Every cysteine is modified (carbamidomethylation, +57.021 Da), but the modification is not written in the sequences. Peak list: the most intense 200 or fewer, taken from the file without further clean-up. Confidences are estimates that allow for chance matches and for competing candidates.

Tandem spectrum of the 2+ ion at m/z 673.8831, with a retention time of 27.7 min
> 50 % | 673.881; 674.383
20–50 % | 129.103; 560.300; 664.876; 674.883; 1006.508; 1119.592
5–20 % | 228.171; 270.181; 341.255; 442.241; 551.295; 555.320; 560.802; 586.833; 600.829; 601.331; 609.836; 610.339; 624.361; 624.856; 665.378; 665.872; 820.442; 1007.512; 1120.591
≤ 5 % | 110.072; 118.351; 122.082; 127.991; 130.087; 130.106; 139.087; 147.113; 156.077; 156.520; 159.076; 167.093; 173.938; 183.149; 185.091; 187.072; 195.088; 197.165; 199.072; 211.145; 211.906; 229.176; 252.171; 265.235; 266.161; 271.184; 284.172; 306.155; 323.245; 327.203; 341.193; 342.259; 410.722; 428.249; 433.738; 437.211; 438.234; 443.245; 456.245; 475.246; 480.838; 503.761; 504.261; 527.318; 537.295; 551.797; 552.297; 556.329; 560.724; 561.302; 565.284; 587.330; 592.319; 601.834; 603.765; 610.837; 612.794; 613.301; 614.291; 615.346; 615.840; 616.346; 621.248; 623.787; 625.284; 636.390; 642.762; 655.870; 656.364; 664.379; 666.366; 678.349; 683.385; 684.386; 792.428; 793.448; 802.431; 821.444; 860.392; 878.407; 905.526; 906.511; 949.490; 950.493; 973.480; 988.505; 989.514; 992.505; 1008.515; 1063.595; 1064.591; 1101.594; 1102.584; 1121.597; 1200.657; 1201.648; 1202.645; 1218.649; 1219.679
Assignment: VKIGEHQLTGHK [99%]
PTMs: none | Molecular formula: C59H99N19O17 | Explained intensity: 84% | Protein: 5'-AMP-activated protein kinase catalytic subunit alpha-2 (PRKAA2, P54646) | Residues: 30-41 | Stretches of unproven order: V1-K2
Fragment matches: 147.113 y1, 284.172 y2, 341.193 y3, 442.241 y4, 555.320 y5, 683.385 y6, 820.442 y7, 410.722 y7^2+, 949.490 y8, 475.246 y8^2+, 1006.508 y9, 503.761 y9^2+, 1119.592 y10, 560.300 y10^2+, 228.171 b2, 341.255 b3, 527.318 b5, 664.379 b6, 905.526 b8, 1063.595 b10, 1200.657 b11, 600.829 b11^2+, 129.103 y1-H2O, 130.087 y1-NH3, 266.161 y2-H2O, 802.431 y7-H2O, 988.505 y9-H2O, 551.295 y10-H2O^2+, 615.346 y11-H2O^2+, 615.840 y11-NH3^2+, 211.145 b2-NH3, 323.245 b3-H2O, 592.319 b11-NH3^2+, 664.876 parent-H2O^2+, 673.881 parent^2+, 159.076 int TG, 167.093 int GH-CO, 187.072 int GE, 195.088 int GH, 428.249 int KIGE, 437.211 int IGEH, 110.072 imm. H, 130.106 y1-H2O M+1, 229.176 b2 M+1, 342.259 b3 M+1, 443.245 y4 M+1, 504.261 y9^2+ M+1, 551.797 y10-H2O^2+ M+1, 552.297 y10-H2O^2+ M+2, 560.802 y10^2+ M+1, 561.302 y10^2+ M+2, 601.331 b11^2+ M+1, 601.834 b11^2+ M+2, 616.346 y11-NH3^2+ M+1, 665.378 parent-H2O^2+ M+1, 674.383 parent^2+ M+1, 674.883 parent^2+ M+2, 684.386 y6 M+1, 821.444 y7 M+1, 950.493 y8 M+1, 989.514 y9-H2O M+1, 1007.512 y9 M+1, 1008.515 y9 M+2, 1064.591 b10 M+1, 1120.591 y10 M+1, 1121.597 y10 M+2

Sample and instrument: Sample organism: Homo sapiens. The proteins were cleaved with trypsin. Ions fragmented via HCD.